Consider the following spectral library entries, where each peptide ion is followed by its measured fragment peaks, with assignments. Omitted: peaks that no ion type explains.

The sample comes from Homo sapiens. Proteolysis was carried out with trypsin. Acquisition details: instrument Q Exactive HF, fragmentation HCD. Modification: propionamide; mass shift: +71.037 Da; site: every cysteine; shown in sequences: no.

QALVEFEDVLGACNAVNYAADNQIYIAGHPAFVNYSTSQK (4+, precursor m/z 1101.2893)
mz:313.187 int:37 (b3)
mz:360.134 int:20 (ACN internal)
mz:395.231 int:18 (b4-17)
mz:412.255 int:18 (b4)
mz:524.274 int:20 (b5-17)
mz:550.284 int:15 (y5)
mz:827.391 int:21 (y7)
mz:891.944 int:19 (y16(2+))
mz:914.429 int:17 (b8-18)
mz:932.436 int:39 (b8)
mz:1013.505 int:20 (b9-18)
mz:1014.490 int:19 (b9-17)
mz:1031.505 int:46 (b9)
mz:1069.534 int:23 (y19(2+))
mz:1127.056 int:20 (y20(2+))
mz:1127.557 int:44 (b10-17)
mz:1144.581 int:27 (b10)
mz:1162.580 int:54 (y21(2+))
mz:1198.098 int:65 (y22(2+))
mz:1241.616 int:100 (y11)
mz:1272.658 int:27 (b12)
mz:1279.626 int:35 (y23(2+))
mz:1328.141 int:18 (y24-17(2+))
mz:1336.641 int:71 (y24(2+))
mz:1378.666 int:23 (y12)
mz:1435.702 int:39 (y13)
mz:1506.736 int:49 (y14)
mz:1619.817 int:24 (y15)
mz:1782.885 int:36 (y16)
How sure: secure